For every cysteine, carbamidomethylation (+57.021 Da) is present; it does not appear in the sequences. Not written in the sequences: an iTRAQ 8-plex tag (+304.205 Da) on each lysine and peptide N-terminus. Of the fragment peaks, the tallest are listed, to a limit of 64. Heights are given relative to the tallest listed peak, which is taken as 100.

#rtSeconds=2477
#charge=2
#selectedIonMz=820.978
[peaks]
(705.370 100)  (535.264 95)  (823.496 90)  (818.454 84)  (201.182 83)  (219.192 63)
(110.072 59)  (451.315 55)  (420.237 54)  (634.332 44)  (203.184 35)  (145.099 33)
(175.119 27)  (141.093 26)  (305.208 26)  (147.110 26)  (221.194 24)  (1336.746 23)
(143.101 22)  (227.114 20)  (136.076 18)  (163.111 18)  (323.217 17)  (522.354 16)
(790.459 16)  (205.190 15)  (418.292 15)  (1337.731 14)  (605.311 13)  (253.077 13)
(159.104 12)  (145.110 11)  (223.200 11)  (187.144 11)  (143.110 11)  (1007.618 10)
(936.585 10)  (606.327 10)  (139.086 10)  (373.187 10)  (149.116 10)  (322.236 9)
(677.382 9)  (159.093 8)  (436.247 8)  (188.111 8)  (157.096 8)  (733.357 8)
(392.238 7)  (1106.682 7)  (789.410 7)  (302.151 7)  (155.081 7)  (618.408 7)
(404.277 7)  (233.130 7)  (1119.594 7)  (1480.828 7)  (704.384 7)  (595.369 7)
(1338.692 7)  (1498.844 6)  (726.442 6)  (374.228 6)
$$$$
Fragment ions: 705.370 [b4]; 535.264 [b2]; 823.496 [y5]; 818.454 [b5]; 451.315 [y1]; 420.237 [b1]; 634.332 [b3]; 522.354 [y2]; 790.459 [a5]; 1007.618 [y7]; 936.585 [y6]; 373.187 [internal-PGFA]; 1106.682 [y8]; 302.151 [internal-PGF]; 155.081 [internal-PG]; 1119.594 [b8]; 726.442 [y4]
Candidate peptides: {"DDVALPGFAK": 0.99}
Mods: only the fixed ones | Monoisotopic mass: 1639.9395 Da | Intensity explained: 43% | Residues whose order the peaks leave open: G7-F8

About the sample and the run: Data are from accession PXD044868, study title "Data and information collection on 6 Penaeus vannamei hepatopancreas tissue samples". Sample origin: Penaeus vannamei. Experimental condition: material: hepatopancreas; treatment: white spot syndrome virus infection; time: 12 h post infection. Proteolysis was carried out with trypsin. Instrument | Q Exactive HF.